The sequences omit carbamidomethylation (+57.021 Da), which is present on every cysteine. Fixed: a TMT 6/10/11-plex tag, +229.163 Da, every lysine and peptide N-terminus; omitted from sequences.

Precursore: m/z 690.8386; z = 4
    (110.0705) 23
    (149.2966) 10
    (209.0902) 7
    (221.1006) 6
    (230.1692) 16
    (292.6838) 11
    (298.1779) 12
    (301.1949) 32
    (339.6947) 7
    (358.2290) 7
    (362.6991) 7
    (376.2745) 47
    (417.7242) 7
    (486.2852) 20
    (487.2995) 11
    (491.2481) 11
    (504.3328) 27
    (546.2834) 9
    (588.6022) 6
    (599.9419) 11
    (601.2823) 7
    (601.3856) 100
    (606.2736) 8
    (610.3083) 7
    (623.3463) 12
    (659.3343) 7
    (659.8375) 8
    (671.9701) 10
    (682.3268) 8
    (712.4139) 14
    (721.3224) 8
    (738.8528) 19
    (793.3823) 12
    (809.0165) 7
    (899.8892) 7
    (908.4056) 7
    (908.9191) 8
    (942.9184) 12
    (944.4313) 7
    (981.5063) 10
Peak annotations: 110.0705 -> imm H, 230.1692 -> cleaved tag, 292.6838 -> y3-NH3^2, 301.1949 -> y3^2, 358.2290 -> b1, 362.6991 -> b4^2, 376.2745 -> y1, 417.7242 -> b5-H2O^2, 486.2852 -> b2, 487.2995 -> y2-NH3, 491.2481 -> b6^2, 504.3328 -> y2, 601.3856 -> y3, 610.3083 -> b8^2, 623.3463 -> b3, 712.4139 -> y4-H2O, 738.8528 -> b10^2, 899.8892 -> b13-NH3^2, 908.4056 -> b13^2, 942.9184 -> b14-H2O^2, 981.5063 -> b6
Match: QQHTQEHTQEHSDSQEPQK (99%)
Mods: only the fixed ones; Elemental formula: C108[13C]8H180N34[15N]2O42; Calculated mass: 2759.3265 Da; Precursor mass error: -0.4 ppm; Bond coverage: 11 of 18; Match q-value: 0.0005; Protein match: Peroxisome assembly protein 26 (Pex26, Q8BGI5); Residues: 200-218

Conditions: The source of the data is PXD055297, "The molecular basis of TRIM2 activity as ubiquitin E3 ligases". The study's record names Homo sapiens and Mus musculus. Peptides were produced with trypsin as the protease. Ions fragmented via HCD.